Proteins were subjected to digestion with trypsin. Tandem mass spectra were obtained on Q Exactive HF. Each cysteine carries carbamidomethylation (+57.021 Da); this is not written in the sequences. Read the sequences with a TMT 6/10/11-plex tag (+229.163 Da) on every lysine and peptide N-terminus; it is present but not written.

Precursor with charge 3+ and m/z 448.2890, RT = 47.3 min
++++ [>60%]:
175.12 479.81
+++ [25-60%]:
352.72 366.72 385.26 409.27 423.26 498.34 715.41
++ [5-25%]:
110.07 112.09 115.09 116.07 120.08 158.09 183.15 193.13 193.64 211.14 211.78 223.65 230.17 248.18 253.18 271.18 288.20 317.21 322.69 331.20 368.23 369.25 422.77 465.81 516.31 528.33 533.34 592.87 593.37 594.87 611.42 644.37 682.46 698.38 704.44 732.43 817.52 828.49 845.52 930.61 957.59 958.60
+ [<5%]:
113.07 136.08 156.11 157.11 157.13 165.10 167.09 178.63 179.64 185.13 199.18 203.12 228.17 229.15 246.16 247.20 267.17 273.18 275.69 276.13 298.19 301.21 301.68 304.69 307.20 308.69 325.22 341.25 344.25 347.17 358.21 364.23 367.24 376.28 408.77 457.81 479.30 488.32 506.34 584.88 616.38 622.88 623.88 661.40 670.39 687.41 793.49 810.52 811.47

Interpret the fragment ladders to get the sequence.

The precursor ion at m/z 448.2890 carries charge 3+, so its neutral mass is 1341.845 Da.

Take water plus a proton (19.018) as the start and read the y series from the C-terminus:
y1 175.12: +156.10 = R
y2 288.20: +113.08 = L/I
y3 385.26: +97.06 = P
y4 498.34: +113.08 = L/I
y5 611.42: +113.08 = L/I
y6 682.46: +71.04 = A
y7 810.52: +128.06 = Q
y8 957.59: +147.07 = F
Last y ion to MH+: 385.26 = R with the terminal +229.16

b ions: N-terminus first, starting mass one proton (1.007):
b2 533.34: +532.33 = tentatively F + R, after taking off the terminal +229.16, order unknown
b3 661.40: +128.06 = Q
b4 732.43: +71.03 = A
b5 845.52: +113.09 = L/I
b6 958.60: +113.08 = L/I
Remaining mass between the last b ion and MH+ - H2O: 366.24 = an unassigned stretch

For the matched peptide, RFQAILPLR, the calculated mass is 1341.845 Da. The mass differences alone cannot distinguish L from I.

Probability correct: 99%
Fragment annotation:
- 175.12: y1
- 479.81: b6²⁺
- 423.26: b5²⁺
- 385.26: y3
- 498.34: y4
- 366.72: b4²⁺
- 715.41: b4-NH3
- 368.23: y3-NH3
- 644.37: b3-NH3
- 533.34: b2
- 611.42: y5
- 120.08: imm(F)
- 183.15: int LP-CO
- 158.09: y1-NH3
- 230.17: intact tag
- 682.46: y6
- 516.31: b2-NH3
- 845.52: b5
- 211.14: int LP
- 112.09: imm(R-NH3)
- 331.20: b3²⁺
- 193.64: b1²⁺
- 732.43: b4
- 958.60: b6
- 817.52: a5
- 528.33: b7²⁺
- 271.18: y2-NH3
- 288.20: y2
- 322.69: b3-NH3²⁺
- 930.61: a6
- 957.59: y8
- 704.44: a4
- 193.13: y3²⁺
- 828.49: b5-NH3
- 810.52: y7
- 157.13: int AI-CO
- 157.11: y1-H2O
- 661.40: b3
- 267.17: b2²⁺
- 276.13: int FQ
- 584.88: b8²⁺
- 367.24: y3-H2O
- 358.21: b4-NH3²⁺
- 185.13: int AI
- 793.49: y7-NH3
- 347.17: int FQA